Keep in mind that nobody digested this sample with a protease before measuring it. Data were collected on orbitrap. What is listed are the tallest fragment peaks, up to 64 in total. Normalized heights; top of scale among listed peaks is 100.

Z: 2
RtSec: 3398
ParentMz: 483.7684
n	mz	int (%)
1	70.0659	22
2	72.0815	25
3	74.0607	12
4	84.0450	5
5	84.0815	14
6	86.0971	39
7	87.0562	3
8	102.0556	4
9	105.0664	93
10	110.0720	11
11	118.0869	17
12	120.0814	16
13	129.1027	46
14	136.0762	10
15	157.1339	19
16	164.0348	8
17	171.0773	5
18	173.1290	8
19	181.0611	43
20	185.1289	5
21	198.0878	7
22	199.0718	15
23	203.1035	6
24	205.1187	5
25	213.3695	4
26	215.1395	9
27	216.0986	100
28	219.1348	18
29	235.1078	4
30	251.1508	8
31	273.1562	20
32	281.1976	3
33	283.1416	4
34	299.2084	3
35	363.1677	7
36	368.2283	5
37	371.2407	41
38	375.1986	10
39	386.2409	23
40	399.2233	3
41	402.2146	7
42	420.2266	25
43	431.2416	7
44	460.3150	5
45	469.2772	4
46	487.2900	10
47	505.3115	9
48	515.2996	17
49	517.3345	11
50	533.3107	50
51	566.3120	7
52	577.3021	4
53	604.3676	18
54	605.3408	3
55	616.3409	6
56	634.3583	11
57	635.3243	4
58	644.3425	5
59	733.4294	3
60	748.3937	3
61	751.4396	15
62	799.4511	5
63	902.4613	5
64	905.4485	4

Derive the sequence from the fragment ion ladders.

Precursor m/z = 483.7684, charge = 2+, neutral mass = 965.522 Da.

y ions, from the C-terminus, starting at water plus a proton (19.018):
y1 118.0869: +99.0691 = V
y2 219.1348: +101.0479 = T
y4 460.3150: +241.1802 = a gap that could be K + L/I
y5 517.3345: +57.0195 = G
y6 604.3676: +87.0331 = S
y7 751.4396: +147.0720 = F
Subtracting the last y ion from MH+: 215.09 = a gap that could be N + T, or Q + S

b fragments, read from the N-terminus, starting with one proton (1.007):
b2 216.0986: +215.0913 = a gap that could be N + T, or Q + S
b3 363.1677: +147.0691 = F
b? 635.3243: +272.1566 = a gap that this step does not resolve
b? 748.3937: +113.0694 = L/I
Whole peptide (MH+, less water) minus the last b ion: 200.13 = a gap that could be L/I + S, or T + V

b 635.3243 plus y 460.3150 differs from the neutral mass plus two protons by 128.10 = K

Partial sequence: [215.0913]FSGKLTV. Any L could be I.

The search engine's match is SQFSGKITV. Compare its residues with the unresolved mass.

215.0913 Da is SQ, whose residues add up to 215.091.
The whole peptide comes to 965.518 Da, against 965.522 measured.

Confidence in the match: 0.99
Matched peaks: 216.0986 = b2; 86.0971 = Imm-L/I; 72.0815 = Imm-V; 420.2266 = FSGK internal; 386.2409 = SGKI internal; 273.1562 = SGK internal; 604.3676 = y6; 219.1348 = y2; 118.0869 = y1; 120.0814 = Imm-F; 199.0718 = b2-NH3; 751.4396 = y7; 84.0815 = Imm-K-NH3; 74.0607 = Imm-T; 517.3345 = y5; 198.0878 = b2-H2O; 363.1677 = b3; 431.2416 = y8-H2O 2+; 84.0450 = Imm-Q-NH3; 460.3150 = y4; 635.3243 = b6; 748.3937 = b7; 733.4294 = y7-H2O; 299.2084 = GKI internal